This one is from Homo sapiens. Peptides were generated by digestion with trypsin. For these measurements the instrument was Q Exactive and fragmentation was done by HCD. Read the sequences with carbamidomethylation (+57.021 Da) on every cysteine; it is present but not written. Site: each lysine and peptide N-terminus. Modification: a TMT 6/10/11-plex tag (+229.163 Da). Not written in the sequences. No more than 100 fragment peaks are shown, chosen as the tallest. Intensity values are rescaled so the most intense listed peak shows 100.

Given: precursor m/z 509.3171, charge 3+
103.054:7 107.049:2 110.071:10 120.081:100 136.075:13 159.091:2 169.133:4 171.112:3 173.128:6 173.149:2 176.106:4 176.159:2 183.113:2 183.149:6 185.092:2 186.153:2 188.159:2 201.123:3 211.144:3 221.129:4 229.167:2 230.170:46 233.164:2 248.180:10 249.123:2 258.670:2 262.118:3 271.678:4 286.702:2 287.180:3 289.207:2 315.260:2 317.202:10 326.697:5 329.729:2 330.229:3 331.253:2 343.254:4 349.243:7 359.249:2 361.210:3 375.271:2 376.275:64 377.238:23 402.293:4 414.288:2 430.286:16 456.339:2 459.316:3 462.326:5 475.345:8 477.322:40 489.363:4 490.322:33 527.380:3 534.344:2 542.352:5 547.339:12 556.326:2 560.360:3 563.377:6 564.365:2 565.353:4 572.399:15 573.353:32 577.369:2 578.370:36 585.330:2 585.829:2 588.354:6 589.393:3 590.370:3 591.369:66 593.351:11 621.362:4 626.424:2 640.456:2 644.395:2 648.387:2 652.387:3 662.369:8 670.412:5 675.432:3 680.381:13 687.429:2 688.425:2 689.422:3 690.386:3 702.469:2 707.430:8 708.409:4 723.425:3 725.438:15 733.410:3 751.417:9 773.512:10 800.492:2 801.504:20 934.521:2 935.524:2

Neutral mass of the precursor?
1524.929 Da, calculated as (m/z − 1.00728) × 3.

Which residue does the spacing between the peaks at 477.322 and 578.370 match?
The step is 101.048; threonine (T) has residue mass 101.048 and matches it.

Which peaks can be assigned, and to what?
376.275 (y(1) +K); 477.322 (y(2) +T); 578.370 (y(3) +T); 725.438 (y(4) +F); 377.238 (b(1) +F); 490.322 (b(2) +L); 591.369 (b(3) +T); 688.425 (b(4) +P); 801.504 (b(5) +L); 359.249 (y(1)-NH3); 459.316 (y(2)-H2O); 560.360 (y(3)-H2O); 707.430 (y(4)-H2O); 708.409 (y(4)-NH3); 670.412 (b(4)-H2O); 349.243 (a(1)); 462.326 (a(2)); 563.377 (a(3)); 773.512 (a(5)); 183.149 (int. PL-CO); 211.144 (int. PL); 221.129 (int. FT-CO); 249.123 (int. FT); 120.081 (immonium F); 230.170 (tag ion)

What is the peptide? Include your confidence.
{"FLTPLFTTK": "99%"}

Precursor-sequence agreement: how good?
m/z (calc) = 509.3180; error = -1.8 ppm.